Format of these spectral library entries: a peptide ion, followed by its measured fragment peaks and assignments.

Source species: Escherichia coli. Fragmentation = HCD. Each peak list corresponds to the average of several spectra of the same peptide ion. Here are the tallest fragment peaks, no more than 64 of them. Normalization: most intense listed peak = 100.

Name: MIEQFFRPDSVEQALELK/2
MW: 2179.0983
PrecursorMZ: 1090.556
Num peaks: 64
175.119 9
215.139 8
217.137 37 a2
240.098 9 EQ-H2O internal
242.186 12 y2-H2O
245.131 24 b2
258.108 13 EQ internal
260.197 100 y2
314.171 8 ALE internal
371.230 38 y3-H2O
374.173 15 b3
389.240 36 y3
401.167 12
417.220 13
502.234 12 b4
502.323 33 y4
573.360 22 y5
649.299 13 b5
656.286 8 PDSVEQ internal
701.422 18 y6
716.392 15
717.838 11
740.350 15 b12(2+)
748.865 10
774.377 14
796.366 13 b6
804.379 38 b13(2+)
830.457 16 y7
830.899 11 b14-H2O(2+)
831.393 13 b14-H2O(2+) isotope
839.897 70 b14(2+)
853.453 12
896.440 11 b15(2+)
903.972 12 y15(2+)
904.472 18 y15(2+) isotope
924.493 13
952.467 58 b7
960.965 15 b16(2+)
961.457 19 b16(2+) isotope
968.495 9 y16(2+)
1016.562 36 y9
1025.537 16
1050.514 9
1081.548 19 prec-H2O(2+)
1082.046 32 prec-NH3(2+)
1138.626 11
1139.625 20
1164.551 58 b9
1228.641 27 y11
1238.690 10
1251.586 10 b10
1279.579 17
1350.643 27 b11
1392.674 23
1479.691 47 b12
1481.725 12
1505.757 11
1607.749 25 b13
1678.793 38 b14
1763.887 15 a15
1791.875 32 b15
1892.920 9 a16
1920.928 54 b16
2033.999 13 b17
Conf.: very high, 99%

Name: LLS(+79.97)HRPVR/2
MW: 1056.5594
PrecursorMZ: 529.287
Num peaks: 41
74.061 1
84.045 1
84.081 2
86.097 7 immonium L/I
101.071 1
110.072 6 immonium H
112.087 2 immonium R-NH3
129.102 3
130.086 1
136.076 1
147.113 2
173.128 7
175.119 9 y1
199.180 3 a2
206.991 3
252.063 1
296.196 2 b3-H3PO4
332.703 8 y5(2+)
337.198 1
344.188 1
350.187 3
358.701 7
361.198 4
367.214 8 y6-H3PO4(2+)
371.240 5 y3
372.698 1
415.242 2
423.756 3 y7-H3PO4(2+)
437.753 3
450.281 1
459.289 1
465.293 3
471.292 3
471.785 9
480.298 100 prec-H3PO4(2+)
489.303 3
589.356 2 b5-H3PO4
716.394 2
733.421 2 y6-H3PO4
757.482 2
785.476 2 b7-H3PO4
Conf.: very high, 99%

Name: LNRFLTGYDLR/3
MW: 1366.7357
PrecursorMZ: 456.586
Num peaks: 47
97.268 9
102.055 5
110.071 11
112.087 5 immonium R-NH3
115.087 5
120.081 22 immonium F
129.102 13
131.081 4 TG-CO internal
136.076 27 immonium Y
143.118 4
147.112 7
157.133 6
158.092 6 y1-NH3
159.076 5 TG internal
175.119 25 y1
183.112 9
183.149 5
185.164 4
193.097 11
199.180 8
201.123 13 DL-CO internal
211.144 5
215.138 6 LT internal
228.134 5 b2
229.118 12 DL internal
252.158 10
271.176 6 y2-NH3
288.203 100 y2
288.235 5
300.186 6
308.700 34
343.172 6
384.235 12 b3
403.230 17 y3
428.260 5
439.101 9
503.306 10 a4
531.304 13 b4
561.263 5
566.292 7 y4
616.391 7 a5
623.314 27 y5
627.829 5 y10(2+)
628.334 5 y10(2+) isotope
644.384 10 b5
724.359 15 y6
967.456 6
Conf.: very high, 99%